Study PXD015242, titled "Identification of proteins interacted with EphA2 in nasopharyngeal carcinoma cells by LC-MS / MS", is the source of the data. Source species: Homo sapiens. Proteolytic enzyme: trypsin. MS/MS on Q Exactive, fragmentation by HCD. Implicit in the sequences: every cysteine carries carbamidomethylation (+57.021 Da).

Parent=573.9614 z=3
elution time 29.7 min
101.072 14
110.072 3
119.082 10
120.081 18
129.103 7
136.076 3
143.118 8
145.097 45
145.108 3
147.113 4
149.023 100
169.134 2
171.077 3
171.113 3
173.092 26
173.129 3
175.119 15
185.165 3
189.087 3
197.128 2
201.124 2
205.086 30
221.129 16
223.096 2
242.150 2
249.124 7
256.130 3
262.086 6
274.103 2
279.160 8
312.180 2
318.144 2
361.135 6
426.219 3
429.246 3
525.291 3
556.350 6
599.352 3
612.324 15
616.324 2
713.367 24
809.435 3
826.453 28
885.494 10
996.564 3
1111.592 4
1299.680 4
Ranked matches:
- TATFSTDGILTSVNHR (confidence 99%)
Modifications: none
Calculated mass: 1718.8588 Da
Share of listed intensity explained: 52%
Backbone bonds with an ion: 11 of 15
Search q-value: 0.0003
From protein: Cytoplasmic dynein 2 intermediate chain 1 (DYNC2I1, Q8WVS4)
Residues: 747-762
Organism: Homo sapiens
Measured neutral mass: 1718.862 Da
Fragment matches: 110.07 is immonium H, 120.08 is immonium F, 143.12 is int GI-CO, 145.10 is a2, 171.08 is int ST-H2O, 171.11 is int GI, 173.09 is b2, 175.12 is y1, 189.09 is int ST, 221.13 is int TF-CO, 249.12 is int TF, 256.13 is b3-H2O, 274.10 is int TDG, 312.18 is y2, 361.14 is int STDG, 426.22 is y3, 525.29 is y4, 612.32 is y5, 713.37 is y6, 809.44 is y7-NH3, 826.45 is y7, 996.56 is y9, 1111.59 is y10, 1299.68 is y12